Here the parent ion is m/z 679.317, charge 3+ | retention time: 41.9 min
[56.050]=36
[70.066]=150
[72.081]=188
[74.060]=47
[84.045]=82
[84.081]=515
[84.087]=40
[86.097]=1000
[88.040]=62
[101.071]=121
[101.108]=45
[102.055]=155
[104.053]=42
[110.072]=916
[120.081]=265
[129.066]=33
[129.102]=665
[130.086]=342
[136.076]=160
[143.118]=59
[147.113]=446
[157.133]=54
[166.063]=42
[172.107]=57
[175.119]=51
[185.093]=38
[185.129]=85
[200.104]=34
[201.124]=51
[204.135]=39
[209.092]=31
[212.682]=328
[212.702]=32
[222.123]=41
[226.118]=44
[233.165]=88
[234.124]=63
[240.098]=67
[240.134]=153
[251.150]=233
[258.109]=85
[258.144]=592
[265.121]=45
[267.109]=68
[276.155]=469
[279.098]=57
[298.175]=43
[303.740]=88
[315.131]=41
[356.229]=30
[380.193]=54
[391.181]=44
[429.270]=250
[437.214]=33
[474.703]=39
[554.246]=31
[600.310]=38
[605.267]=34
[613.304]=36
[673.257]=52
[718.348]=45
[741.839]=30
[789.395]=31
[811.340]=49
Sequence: FDRDALAADLHEQYDEK
Reliability: near certain
Other contenders: none
Modified residues: none
Molecular formula: C88H130N24O32
Calculated monoisotopic mass: 2034.9283 Da
Bonds covered: 9 of 16
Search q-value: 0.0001
Protein match: Lysine--tRNA ligase (lysS, A0ABN9YSJ0)
Location: 34-50
Species: Fructobacillus tropaeoli
Measured neutral mass: 2034.929 Da
Order not shown by the fragments: F1-A5, A8-L10, E12-Q13
Interpreted peaks:
ion	m/z
y1	147.113
y1(2+)	74.060
y2	276.155
y3	391.181
y4	554.246
y6	811.340
y7(2+)	474.703
b5	605.267
b6	718.348
b7	789.395
b11(2+)	613.304
b13(2+)	741.839
y1-H2O	129.102
y1-NH3	130.086
y2-H2O	258.144
int(AL-CO)	157.133
int(AL)	185.129
int(EQ-H2O)	240.098
int(LH)	251.150
int(EQ)	258.109
int(HE)	267.109
int(YD)	279.098
int(LHE)	380.193
int(ADLH)	437.214
imm(E-H2O)	84.045
imm(K-NH3)	84.081
imm(L/I)	86.097
imm(D)	88.040
imm(Q)	101.071
imm(K)	101.108
imm(E)	102.055
imm(H)	110.072
imm(F)	120.081
imm(Y)	136.076

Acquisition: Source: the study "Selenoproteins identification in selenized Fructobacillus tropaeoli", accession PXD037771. The biological source of the sample is Fructobacillus tropaeoli. Experimental condition: strain: CRL 2034; material: cell-free extract; medium: MRSf; time: 24 h growth; extract: size-exclusion chromatography selenium peak fraction, trypsin digest. Proteolysis was carried out with trypsin. Setup: Q Exactive HF, HCD.